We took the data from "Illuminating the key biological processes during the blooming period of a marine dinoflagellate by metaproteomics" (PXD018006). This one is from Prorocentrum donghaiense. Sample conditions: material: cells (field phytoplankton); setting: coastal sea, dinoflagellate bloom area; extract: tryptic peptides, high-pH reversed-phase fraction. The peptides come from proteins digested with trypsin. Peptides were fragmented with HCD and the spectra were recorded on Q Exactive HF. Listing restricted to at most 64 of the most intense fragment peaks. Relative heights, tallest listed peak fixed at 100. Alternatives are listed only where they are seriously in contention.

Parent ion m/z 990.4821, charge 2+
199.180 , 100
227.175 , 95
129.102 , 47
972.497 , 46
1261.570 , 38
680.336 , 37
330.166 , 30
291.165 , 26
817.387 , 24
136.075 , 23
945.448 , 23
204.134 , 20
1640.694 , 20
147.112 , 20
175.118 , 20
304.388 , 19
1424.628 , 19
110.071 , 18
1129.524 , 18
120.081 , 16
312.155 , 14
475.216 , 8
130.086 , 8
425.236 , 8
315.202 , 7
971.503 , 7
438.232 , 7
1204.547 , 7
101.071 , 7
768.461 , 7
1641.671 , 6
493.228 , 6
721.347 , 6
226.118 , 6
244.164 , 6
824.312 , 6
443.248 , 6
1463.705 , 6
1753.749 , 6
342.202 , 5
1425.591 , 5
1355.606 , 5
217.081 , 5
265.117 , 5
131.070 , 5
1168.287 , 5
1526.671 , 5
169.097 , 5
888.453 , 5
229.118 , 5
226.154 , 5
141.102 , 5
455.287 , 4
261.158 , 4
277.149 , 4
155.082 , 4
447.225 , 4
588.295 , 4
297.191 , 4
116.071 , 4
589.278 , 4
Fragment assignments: [(147.112, "y1"), (204.134, "y2"), (291.165, "y3"), (438.232, "y4"), (680.336, "y8"), (817.387, "y9"), (945.448, "y11"), (1204.547, "y13"), (1261.570, "y14"), (1424.628, "y15"), (1640.694, "y17"), (227.175, "b2"), (455.287, "b4"), (129.102, "y1-H2O"), (130.086, "y1-NH3"), (1129.524, "y12-H2O"), (199.180, "a2"), (217.081, "internal DT"), (229.118, "internal ID"), (265.117, "internal TY"), (312.155, "internal IDT-H2O"), (330.166, "internal IDT"), (342.202, "internal IID"), (443.248, "internal IIDT"), (493.228, "internal IDTY"), (110.071, "imm. H"), (120.081, "imm. F"), (136.075, "imm. Y")]
Rank 1: IIIDTYGGW[Oxidation]GAHGGGAFSGK
Estimated probability: 75%
Neutral mass: 1978.950 Da